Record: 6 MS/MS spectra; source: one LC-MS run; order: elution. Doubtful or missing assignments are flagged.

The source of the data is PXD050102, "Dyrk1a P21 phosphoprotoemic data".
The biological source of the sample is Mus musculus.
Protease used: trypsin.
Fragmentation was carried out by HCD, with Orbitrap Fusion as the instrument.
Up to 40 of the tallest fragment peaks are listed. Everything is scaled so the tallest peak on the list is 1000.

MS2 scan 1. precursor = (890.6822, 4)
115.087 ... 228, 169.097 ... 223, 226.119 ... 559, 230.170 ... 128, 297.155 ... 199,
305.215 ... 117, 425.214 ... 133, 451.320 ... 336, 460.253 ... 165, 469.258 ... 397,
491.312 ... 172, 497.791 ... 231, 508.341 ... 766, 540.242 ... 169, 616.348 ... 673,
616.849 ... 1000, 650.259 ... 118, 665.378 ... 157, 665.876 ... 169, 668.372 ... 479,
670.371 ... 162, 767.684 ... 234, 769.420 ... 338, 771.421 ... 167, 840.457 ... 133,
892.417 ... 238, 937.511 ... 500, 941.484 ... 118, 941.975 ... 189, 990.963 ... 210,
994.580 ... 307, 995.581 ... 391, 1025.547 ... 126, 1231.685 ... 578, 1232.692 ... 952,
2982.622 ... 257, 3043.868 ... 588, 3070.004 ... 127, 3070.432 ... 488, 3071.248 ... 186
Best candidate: (+304.21)-HERPAVPGT(+79.97)PPPDC(+57.02)TPQAQDSPATC(+57.02)GK(+304.21)
Posterior probability: 0.85
Runners-up: something else (confidence 0.15)
Identified fragments:
115.087 ... 228 ?, 169.097 ... 223 ?, 226.119 ... 559 ?, 230.170 ... 128 ?, 297.155 ... 199 PQA internal,
305.215 ... 117 tag ion, 425.214 ... 133 PQAQ internal, 451.320 ... 336 y(1), 460.253 ... 165 y(6)-H2O²⁺, 469.258 ... 397 y(6)²⁺,
491.312 ... 172 y(2)-NH3, 497.791 ... 231 b(6)²⁺, 508.341 ... 766 y(2), 540.242 ... 169 PQAQD internal, 616.348 ... 673 b(9)-H3PO4²⁺,
616.849 ... 1000 b(9)-H3PO4²⁺ isotope, 650.259 ... 118 ?, 665.378 ... 157 ?, 665.876 ... 169 ?, 668.372 ... 479 y(3),
670.371 ... 162 ?, 767.684 ... 234 ?, 769.420 ... 338 y(4), 771.421 ... 167 ?, 840.457 ... 133 y(5),
892.417 ... 238 ?, 937.511 ... 500 y(6), 941.484 ... 118 ?, 941.975 ... 189 ?, 990.963 ... 210 ?,
994.580 ... 307 b(6), 995.581 ... 391 ?, 1025.547 ... 126 ?, 1231.685 ... 578 b(9)-H3PO4, 1232.692 ... 952 ?,
2982.622 ... 257 ?, 3043.868 ... 588 ?, 3070.004 ... 127 ?, 3070.432 ... 488 ?, 3071.248 ... 186 ?

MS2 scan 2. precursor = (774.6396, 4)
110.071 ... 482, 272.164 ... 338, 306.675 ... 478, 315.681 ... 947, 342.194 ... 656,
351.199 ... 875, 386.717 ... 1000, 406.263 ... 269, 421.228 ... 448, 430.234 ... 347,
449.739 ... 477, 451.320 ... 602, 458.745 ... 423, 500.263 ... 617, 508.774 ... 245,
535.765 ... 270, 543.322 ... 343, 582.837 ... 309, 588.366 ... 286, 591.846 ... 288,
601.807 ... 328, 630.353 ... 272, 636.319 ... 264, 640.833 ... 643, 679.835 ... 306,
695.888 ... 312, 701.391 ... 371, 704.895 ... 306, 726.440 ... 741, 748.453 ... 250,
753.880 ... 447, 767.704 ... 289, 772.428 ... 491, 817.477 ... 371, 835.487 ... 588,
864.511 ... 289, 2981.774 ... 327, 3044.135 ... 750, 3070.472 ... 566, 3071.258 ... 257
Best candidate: (+304.21)-THSAASGTQGSSVNPEPLHSS(+79.97)LDK(+304.21)
Posterior probability: 0.95
Runners-up: -
Identified fragments:
110.071 ... 482 immonium H, 272.164 ... 338 b(2)²⁺, 306.675 ... 478 b(3)-H2O²⁺, 315.681 ... 947 b(3)²⁺, 342.194 ... 656 b(4)-H2O²⁺,
351.199 ... 875 b(4)²⁺, 386.717 ... 1000 b(5)²⁺, 406.263 ... 269 b(1), 421.228 ... 448 b(6)-H2O²⁺, 430.234 ... 347 b(6)²⁺,
449.739 ... 477 b(7)-H2O²⁺, 451.320 ... 602 y(1), 458.745 ... 423 b(7)²⁺, 500.263 ... 617 b(8)-H2O²⁺, 508.774 ... 245 ?,
535.765 ... 270 y(6)²⁺, 543.322 ... 343 b(2), 582.837 ... 309 ?, 588.366 ... 286 ?, 591.846 ... 288 y(8)-H3PO4²⁺,
601.807 ... 328 b(10)²⁺, 630.353 ... 272 b(3), 636.319 ... 264 b(11)-H2O²⁺, 640.833 ... 643 y(8)²⁺, 679.835 ... 306 b(12)-H2O²⁺,
695.888 ... 312 ?, 701.391 ... 371 b(4), 704.895 ... 306 y(10)-H3PO4²⁺, 726.440 ... 741 ?, 748.453 ... 250 y(4)-H3PO4,
753.880 ... 447 y(10)²⁺, 767.704 ... 289 ?, 772.428 ... 491 b(5), 817.477 ... 371 ?, 835.487 ... 588 y(5)-H3PO4,
864.511 ... 289 ?, 2981.774 ... 327 ?, 3044.135 ... 750 ?, 3070.472 ... 566 ?, 3071.258 ... 257 ?

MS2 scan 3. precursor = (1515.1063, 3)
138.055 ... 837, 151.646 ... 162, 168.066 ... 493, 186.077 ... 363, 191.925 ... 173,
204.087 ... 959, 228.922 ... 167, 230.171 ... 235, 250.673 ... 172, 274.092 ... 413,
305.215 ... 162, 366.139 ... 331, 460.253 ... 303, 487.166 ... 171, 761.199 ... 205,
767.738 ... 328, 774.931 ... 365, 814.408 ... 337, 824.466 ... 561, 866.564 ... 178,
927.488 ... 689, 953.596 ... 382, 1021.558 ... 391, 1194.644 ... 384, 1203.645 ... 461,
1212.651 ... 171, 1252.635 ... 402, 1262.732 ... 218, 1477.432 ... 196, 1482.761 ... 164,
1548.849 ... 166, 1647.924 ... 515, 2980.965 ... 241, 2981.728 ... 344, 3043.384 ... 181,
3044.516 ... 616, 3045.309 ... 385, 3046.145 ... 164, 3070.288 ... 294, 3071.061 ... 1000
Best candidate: (+304.21)-EK(+304.21)SPPDQSAVPNT(+79.97)PPST(+79.97)PVK(+304.21)LEEDLPQEPTSR
Posterior probability: 0.70
Runners-up: (+304.21)-EK(+304.21)SPPDQSAVPNT(+79.97)PPS(+79.97)TPVK(+304.21)LEEDLPQEPTSR (confidence 0.20)
Localization is not certain.
Identified fragments (best match):
138.055 ... 837 ?, 151.646 ... 162 ?, 168.066 ... 493 ?, 186.077 ... 363 ?, 191.925 ... 173 ?,
204.087 ... 959 ?, 228.922 ... 167 ?, 230.171 ... 235 ?, 250.673 ... 172 ?, 274.092 ... 413 ?,
305.215 ... 162 tag ion, 366.139 ... 331 ?, 460.253 ... 303 y(4), 487.166 ... 171 ?, 761.199 ... 205 ?,
767.738 ... 328 ?, 774.931 ... 365 b(9)²⁺, 814.408 ... 337 y(7), 824.466 ... 561 b(10)²⁺, 866.564 ... 178 b(2),
927.488 ... 689 y(8), 953.596 ... 382 b(3), 1021.558 ... 391 y(15)²⁺, 1194.644 ... 384 ?, 1203.645 ... 461 y(19)-H3PO4²⁺,
1212.651 ... 171 ?, 1252.635 ... 402 y(19)²⁺, 1262.732 ... 218 b(6), 1477.432 ... 196 ?, 1482.761 ... 164 ?,
1548.849 ... 166 b(9), 1647.924 ... 515 b(10), 2980.965 ... 241 ?, 2981.728 ... 344 ?, 3043.384 ... 181 ?,
3044.516 ... 616 ?, 3045.309 ... 385 ?, 3046.145 ... 164 ?, 3070.288 ... 294 ?, 3071.061 ... 1000 ?

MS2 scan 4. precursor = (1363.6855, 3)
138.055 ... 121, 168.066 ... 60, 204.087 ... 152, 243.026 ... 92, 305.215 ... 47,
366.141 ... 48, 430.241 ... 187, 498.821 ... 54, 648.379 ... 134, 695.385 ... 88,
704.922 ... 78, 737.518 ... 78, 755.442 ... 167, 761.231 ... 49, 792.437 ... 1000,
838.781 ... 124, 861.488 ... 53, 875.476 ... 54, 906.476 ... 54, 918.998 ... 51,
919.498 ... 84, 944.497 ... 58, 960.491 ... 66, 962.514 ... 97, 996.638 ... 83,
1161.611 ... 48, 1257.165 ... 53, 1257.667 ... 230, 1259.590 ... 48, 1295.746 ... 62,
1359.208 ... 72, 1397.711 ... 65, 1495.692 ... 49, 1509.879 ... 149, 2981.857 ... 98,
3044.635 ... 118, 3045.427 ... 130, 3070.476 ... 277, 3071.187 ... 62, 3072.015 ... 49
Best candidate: (+304.21)-K(+304.21)GTTPSDLTPDDSPLQSFPAS(+79.97)PTST(+79.97)PPPAPASR
Posterior probability: 0.55
Runners-up: (+304.21)-K(+304.21)GTTPSDLTPDDSPLQSFPASPTS(+79.97)T(+79.97)PPPAPASR (confidence 0.15); (+304.21)-K(+304.21)GTTPSDLTPDDSPLQSFPASPT(+79.97)ST(+79.97)PPPAPASR (confidence 0.05); something else (confidence 0.25)
Localization is not certain.
Identified fragments (best match):
138.055 ... 121 ?, 168.066 ... 60 ?, 204.087 ... 152 ?, 243.026 ... 92 ?, 305.215 ... 47 tag ion,
366.141 ... 48 ?, 430.241 ... 187 y(4), 498.821 ... 54 b(4)²⁺, 648.379 ... 134 b(7)²⁺, 695.385 ... 88 y(7),
704.922 ... 78 b(8)²⁺, 737.518 ... 78 b(1), 755.442 ... 167 b(9)²⁺, 761.231 ... 49 ?, 792.437 ... 1000 y(8),
838.781 ... 124 ?, 861.488 ... 53 b(11)²⁺, 875.476 ... 54 y(9)-H3PO4, 906.476 ... 54 ?, 918.998 ... 51 b(12)²⁺,
919.498 ... 84 b(12)²⁺ isotope, 944.497 ... 58 ?, 960.491 ... 66 ?, 962.514 ... 97 b(13)²⁺, 996.638 ... 83 b(4),
1161.611 ... 48 ?, 1257.165 ... 53 ?, 1257.667 ... 230 ?, 1259.590 ... 48 ?, 1295.746 ... 62 b(7),
1359.208 ... 72 ?, 1397.711 ... 65 ?, 1495.692 ... 49 y(15)-H3PO4, 1509.879 ... 149 b(9), 2981.857 ... 98 ?,
3044.635 ... 118 ?, 3045.427 ... 130 ?, 3070.476 ... 277 ?, 3071.187 ... 62 ?, 3072.015 ... 49 ?

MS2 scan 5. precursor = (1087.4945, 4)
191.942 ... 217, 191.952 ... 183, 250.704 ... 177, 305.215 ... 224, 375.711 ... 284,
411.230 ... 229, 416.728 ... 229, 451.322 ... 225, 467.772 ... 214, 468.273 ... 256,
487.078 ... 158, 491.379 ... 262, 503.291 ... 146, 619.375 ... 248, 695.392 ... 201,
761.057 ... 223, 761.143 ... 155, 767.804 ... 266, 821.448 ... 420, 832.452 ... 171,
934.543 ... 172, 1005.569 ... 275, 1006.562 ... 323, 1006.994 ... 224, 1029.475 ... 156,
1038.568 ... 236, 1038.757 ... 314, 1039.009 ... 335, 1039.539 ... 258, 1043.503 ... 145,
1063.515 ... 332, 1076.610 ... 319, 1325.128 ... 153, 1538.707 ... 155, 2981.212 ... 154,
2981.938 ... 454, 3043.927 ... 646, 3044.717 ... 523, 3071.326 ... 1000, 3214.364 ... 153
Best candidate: (+304.21)-SLNMAIAAPPPGFRDS(+79.97)SDEEDTQS(+79.97)QATSFHEDK(+304.21)
Posterior probability: 0.10
Runners-up: (+304.21)-SLNMAIAAPPPGFRDSS(+79.97)DEEDTQS(+79.97)QATSFHEDK(+304.21) (confidence 0.10); (+304.21)-SLNMAIAAPPPGFRDS(+79.97)S(+79.97)DEEDTQSQATSFHEDK(+304.21) (confidence 0.10); (+304.21)-SLNMAIAAPPPGFRDS(+79.97)SDEEDTQSQATS(+79.97)FHEDK(+304.21) (confidence 0.10); something else (confidence 0.60)
Localization is not certain.
Identified fragments (best match):
191.942 ... 217 ?, 191.952 ... 183 ?, 250.704 ... 177 ?, 305.215 ... 224 tag ion, 375.711 ... 284 ?,
411.230 ... 229 ?, 416.728 ... 229 y(4)²⁺, 451.322 ... 225 y(1), 467.772 ... 214 ?, 468.273 ... 256 ?,
487.078 ... 158 ?, 491.379 ... 262 ?, 503.291 ... 146 ?, 619.375 ... 248 b(3), 695.392 ... 201 y(3),
761.057 ... 223 ?, 761.143 ... 155 ?, 767.804 ... 266 ?, 821.448 ... 420 b(5), 832.452 ... 171 y(4),
934.543 ... 172 b(6), 1005.569 ... 275 b(7), 1006.562 ... 323 ?, 1006.994 ... 224 ?, 1029.475 ... 156 ?,
1038.568 ... 236 ?, 1038.757 ... 314 ?, 1039.009 ... 335 ?, 1039.539 ... 258 ?, 1043.503 ... 145 ?,
1063.515 ... 332 ?, 1076.610 ... 319 b(8), 1325.128 ... 153 ?, 1538.707 ... 155 ?, 2981.212 ... 154 ?,
2981.938 ... 454 ?, 3043.927 ... 646 ?, 3044.717 ... 523 ?, 3071.326 ... 1000 ?, 3214.364 ... 153 ?

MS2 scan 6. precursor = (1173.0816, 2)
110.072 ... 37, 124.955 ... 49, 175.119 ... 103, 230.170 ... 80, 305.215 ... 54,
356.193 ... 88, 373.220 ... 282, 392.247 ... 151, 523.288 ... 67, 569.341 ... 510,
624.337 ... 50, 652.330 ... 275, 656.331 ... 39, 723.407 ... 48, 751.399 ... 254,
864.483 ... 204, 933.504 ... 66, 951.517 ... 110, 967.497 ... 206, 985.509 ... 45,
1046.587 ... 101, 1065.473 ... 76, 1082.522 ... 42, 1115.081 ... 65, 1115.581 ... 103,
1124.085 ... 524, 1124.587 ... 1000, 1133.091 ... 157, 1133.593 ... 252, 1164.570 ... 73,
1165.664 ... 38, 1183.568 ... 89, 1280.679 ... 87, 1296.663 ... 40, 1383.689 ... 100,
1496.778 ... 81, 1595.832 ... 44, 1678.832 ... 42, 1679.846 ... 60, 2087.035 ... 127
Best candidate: (+304.21)-SMEVLSITDAGSGGS(+79.97)PVPTR
Posterior probability: 0.95
Runners-up: (+304.21)-SMEVLSITDAGS(+79.97)GGSPVPTR (confidence 0.05)
Localization is not certain.
Identified fragments (best match):
110.072 ... 37 ?, 124.955 ... 49 ?, 175.119 ... 103 y(1), 230.170 ... 80 ?, 305.215 ... 54 tag ion,
356.193 ... 88 y(3)-NH3, 373.220 ... 282 y(3), 392.247 ... 151 b(1), 523.288 ... 67 b(2), 569.341 ... 510 y(5),
624.337 ... 50 a(3), 652.330 ... 275 b(3), 656.331 ... 39 ?, 723.407 ... 48 a(4), 751.399 ... 254 b(4),
864.483 ... 204 b(5), 933.504 ... 66 b(6)-H2O, 951.517 ... 110 b(6), 967.497 ... 206 y(11)-H3PO4, 985.509 ... 45 ?,
1046.587 ... 101 b(7)-H2O, 1065.473 ... 76 y(11), 1082.522 ... 42 y(12)-H3PO4, 1115.081 ... 65 ?, 1115.581 ... 103 ?,
1124.085 ... 524 p-H3PO4²⁺, 1124.587 ... 1000 p-H3PO4²⁺ isotope, 1133.091 ... 157 ?, 1133.593 ... 252 ?, 1164.570 ... 73 p-NH3²⁺,
1165.664 ... 38 ?, 1183.568 ... 89 y(13)-H3PO4, 1280.679 ... 87 b(9), 1296.663 ... 40 y(14)-H3PO4, 1383.689 ... 100 y(15)-H3PO4,
1496.778 ... 81 y(16)-H3PO4, 1595.832 ... 44 y(17)-H3PO4, 1678.832 ... 42 b(15)-H3PO4, 1679.846 ... 60 b(15)-H3PO4 isotope, 2087.035 ... 127 ?